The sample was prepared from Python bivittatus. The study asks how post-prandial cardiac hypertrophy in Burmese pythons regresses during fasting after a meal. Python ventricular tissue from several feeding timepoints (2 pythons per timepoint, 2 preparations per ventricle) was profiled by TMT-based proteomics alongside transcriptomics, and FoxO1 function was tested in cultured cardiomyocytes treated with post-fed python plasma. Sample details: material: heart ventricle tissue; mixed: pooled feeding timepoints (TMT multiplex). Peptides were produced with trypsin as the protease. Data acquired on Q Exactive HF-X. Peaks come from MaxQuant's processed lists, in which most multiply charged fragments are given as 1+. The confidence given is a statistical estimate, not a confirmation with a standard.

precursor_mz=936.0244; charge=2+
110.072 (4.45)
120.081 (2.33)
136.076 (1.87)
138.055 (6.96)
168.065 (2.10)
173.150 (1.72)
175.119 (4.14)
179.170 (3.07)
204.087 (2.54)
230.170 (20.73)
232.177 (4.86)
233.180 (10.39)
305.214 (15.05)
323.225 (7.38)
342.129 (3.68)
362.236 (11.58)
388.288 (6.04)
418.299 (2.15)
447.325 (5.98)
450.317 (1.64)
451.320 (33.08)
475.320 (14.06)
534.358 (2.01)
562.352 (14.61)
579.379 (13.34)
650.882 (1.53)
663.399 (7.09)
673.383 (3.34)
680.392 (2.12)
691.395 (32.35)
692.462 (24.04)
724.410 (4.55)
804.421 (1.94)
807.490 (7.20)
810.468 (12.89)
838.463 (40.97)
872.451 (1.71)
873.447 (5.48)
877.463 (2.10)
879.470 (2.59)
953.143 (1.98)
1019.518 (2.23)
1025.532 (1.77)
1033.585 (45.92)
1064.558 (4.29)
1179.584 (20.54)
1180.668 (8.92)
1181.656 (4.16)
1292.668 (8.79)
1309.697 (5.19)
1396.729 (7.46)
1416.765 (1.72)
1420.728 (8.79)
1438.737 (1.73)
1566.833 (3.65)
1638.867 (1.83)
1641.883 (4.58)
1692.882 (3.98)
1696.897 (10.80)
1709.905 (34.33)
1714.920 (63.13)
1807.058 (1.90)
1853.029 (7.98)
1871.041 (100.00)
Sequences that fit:
#1 (+304.21)-GLSEFPEDLQK(+304.21) (confidence 99%)
Modifications: a TMTpro tag on the N-terminus and a TMTpro tag on K11
Molecular formula: C72[13C]14H137N15[15N]4O26
Precursor mass error: +0.5 ppm
Share of listed intensity explained: 63%
Bonds covered: 9 of 10
Precursor neutral mass: 1870.034 Da
Order not fixed by the main ion series: P6-E7
Interpreted peaks:
- 451.320: y1
- 579.379: y2
- 692.462: y3
- 807.490: y4
- 1033.585: y6
- 1309.697: y8
- 1396.729: y9
- 362.236: b1
- 475.320: b2
- 562.352: b3
- 691.395: b4
- 838.463: b5
- 1064.558: b7
- 1179.584: b8
- 1292.668: b9
- 1420.728: b10
- 673.383: b4-H2O
- 447.325: a2
- 534.358: a3
- 663.399: a4
- 810.468: a5
- 1871.041: precursor
- 342.129: int(PED)
- 120.081: immonium F
- 305.214: tag ion